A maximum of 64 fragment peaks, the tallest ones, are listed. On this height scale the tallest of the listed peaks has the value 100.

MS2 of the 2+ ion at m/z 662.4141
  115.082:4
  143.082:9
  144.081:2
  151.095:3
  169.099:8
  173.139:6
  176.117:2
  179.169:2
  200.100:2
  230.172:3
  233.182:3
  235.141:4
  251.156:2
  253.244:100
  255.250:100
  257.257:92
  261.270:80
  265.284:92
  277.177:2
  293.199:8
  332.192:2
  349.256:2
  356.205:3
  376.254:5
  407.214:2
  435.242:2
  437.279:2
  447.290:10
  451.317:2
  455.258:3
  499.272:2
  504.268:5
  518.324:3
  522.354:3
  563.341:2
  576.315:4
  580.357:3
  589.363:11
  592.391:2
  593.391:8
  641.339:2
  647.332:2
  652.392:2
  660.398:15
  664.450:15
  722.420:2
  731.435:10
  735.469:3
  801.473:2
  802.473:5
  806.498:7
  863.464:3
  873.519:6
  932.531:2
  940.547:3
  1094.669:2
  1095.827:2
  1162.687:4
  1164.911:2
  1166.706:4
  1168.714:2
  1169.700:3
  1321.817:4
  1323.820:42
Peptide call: [TMTpro]-AAAAAAAAK[TMTpro], 90%
Modified residues: a TMTpro tag on the N-terminus and a TMTpro tag on K9 | Error: -2.3 ppm | Intensity explained: 18% | Cleavages seen: 8 of 8 | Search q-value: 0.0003 | Precursor neutral mass: 1322.814 Da | Peptide ends: one end was not made by the enzyme
Fragment matches: 451.317 y1 | 522.354 y2 | 593.391 y3 | 735.469 y5 | 806.498 y6 | 376.254 b1 | 447.290 b2 | 518.324 b3 | 589.363 b4 | 660.398 b5 | 731.435 b6 | 802.473 b7 | 873.519 b8 | 1323.820 p

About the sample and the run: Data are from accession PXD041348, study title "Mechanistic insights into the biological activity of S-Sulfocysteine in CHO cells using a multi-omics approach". The sample is from Cricetulus griseus. Conditions of this sample: run type: fraction series; strain: CHO-K1 GS; material: cells; extract: tryptic peptides, high pH reversed-phase fraction; fraction: fraction 3. Proteolysis was carried out with trypsin. Spectrometer: timsTOF Pro.